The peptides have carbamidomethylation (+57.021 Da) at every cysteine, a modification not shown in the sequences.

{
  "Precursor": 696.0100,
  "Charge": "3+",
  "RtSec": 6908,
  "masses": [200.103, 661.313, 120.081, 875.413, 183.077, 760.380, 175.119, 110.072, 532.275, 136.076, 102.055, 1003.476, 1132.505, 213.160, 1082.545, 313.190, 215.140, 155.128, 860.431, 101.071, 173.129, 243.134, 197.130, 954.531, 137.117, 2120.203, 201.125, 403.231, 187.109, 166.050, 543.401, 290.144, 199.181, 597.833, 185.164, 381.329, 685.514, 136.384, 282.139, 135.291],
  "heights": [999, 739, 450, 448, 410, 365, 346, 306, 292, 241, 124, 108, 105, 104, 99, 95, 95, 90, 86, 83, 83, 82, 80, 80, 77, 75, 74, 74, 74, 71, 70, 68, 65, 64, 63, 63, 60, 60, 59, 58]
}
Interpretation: AQLVVHSAFEQDVEELDR selected as M+1 (90%)
Chemical formula: C90H141N25O32; Bond coverage: 11 of 17; Source protein: Protein mono-ADP-ribosyltransferase PARP10 (PARP10, Q53GL7); Position in protein: 707-724; Order not fixed by the main ion series: A1-Q2, V4-F9
Matched peaks: 101.071: immonium Q, 102.055: immonium E, 110.072: immonium H, 120.081: immonium F, 175.119: y1, 183.077: b2-NH3, 185.164: int(LV-CO), 200.103: b2, 213.160: int(LV), 215.140: int(EL-CO), 243.134: int(EL), 290.144: y2, 313.190: b3, 403.231: y3, 532.275: y4, 661.313: y5, 760.380: y6, 875.413: y7, 1003.476: y8, 1082.545: b10, 1132.505: y9

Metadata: The sample was prepared from Homo sapiens. Digested with trypsin. The method of fragmentation was HCD.